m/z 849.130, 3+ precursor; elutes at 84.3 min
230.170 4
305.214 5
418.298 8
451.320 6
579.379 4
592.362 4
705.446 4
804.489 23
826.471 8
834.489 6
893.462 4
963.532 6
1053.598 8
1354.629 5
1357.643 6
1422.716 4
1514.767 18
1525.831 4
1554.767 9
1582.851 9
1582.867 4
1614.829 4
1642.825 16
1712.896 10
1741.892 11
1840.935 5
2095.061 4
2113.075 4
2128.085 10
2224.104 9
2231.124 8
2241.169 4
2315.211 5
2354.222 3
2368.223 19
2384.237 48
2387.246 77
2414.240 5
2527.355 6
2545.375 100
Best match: [TMTpro]-LSSIEEGPLFDQVPQQK[TMTpro], carrying a sodium ion in place of a proton (+21.982 Da) at an undetermined site
Confidence: 0.90
From protein: Microtubule-associated protein (Map4, A0A8I5ZRQ1)
Location: 280-296
Species: Rattus norvegicus
Observed mass: 2544.368 Da
Ions assigned:
451.320  y_1
579.379  y_2
804.489  y_4
1525.831  y_10
1582.851  y_11
1840.935  y_13
2128.085  y_16
418.298  b_1
592.362  b_3
705.446  b_4
834.489  b_5
963.532  b_6
1514.767  b_11
1642.825  b_12
1741.892  b_13
2095.061  b_16
1614.829  a_12
2545.375  prec
305.214  cleaved tag

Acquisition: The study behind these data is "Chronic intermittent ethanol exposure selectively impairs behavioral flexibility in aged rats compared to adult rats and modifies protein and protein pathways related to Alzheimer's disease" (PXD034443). Sample from Rattus norvegicus. Recorded for this sample: material: hippocampus; time: aged (70 weeks old at start); tmt mix: ethanol gavage and water gavage rats; fraction: 1. The proteins had been digested by trypsin. Run on Q Exactive HF.